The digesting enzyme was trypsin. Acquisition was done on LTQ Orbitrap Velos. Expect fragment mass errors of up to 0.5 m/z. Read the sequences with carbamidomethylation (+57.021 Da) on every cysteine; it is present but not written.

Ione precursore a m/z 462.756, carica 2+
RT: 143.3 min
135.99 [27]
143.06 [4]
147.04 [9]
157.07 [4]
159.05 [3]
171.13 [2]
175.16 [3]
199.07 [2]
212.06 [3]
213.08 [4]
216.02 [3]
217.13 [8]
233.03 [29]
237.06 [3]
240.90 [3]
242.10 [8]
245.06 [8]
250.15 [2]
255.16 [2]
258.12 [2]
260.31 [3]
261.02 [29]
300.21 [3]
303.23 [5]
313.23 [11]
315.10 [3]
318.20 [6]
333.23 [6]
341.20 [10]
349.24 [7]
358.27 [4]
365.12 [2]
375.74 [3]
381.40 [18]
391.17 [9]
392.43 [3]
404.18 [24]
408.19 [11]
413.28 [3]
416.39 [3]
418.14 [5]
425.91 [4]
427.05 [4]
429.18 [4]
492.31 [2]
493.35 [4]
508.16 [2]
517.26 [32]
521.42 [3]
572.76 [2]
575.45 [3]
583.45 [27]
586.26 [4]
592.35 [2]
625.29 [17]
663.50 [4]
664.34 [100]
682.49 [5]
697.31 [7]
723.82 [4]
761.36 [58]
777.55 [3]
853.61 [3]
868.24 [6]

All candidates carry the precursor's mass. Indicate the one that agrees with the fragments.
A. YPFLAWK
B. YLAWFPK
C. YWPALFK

Option A, YPFLAWK. Matched b and y ions stand at 11 for A, 4 for B and 4 for C.

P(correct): 99%
Fragment matches: 147.04 (y(1)); 159.05 (imm. W); 233.03 (a(2)); 261.02 (b(2)); 315.10 (y(2)-H2O); 333.23 (y(2)); 381.40 (y(6)^2+); 391.17 (b(3)-NH3); 404.18 (y(3)); 408.19 (b(3)); 517.26 (y(4)); 592.35 (b(5)); 664.34 (y(5)); 761.36 (y(6))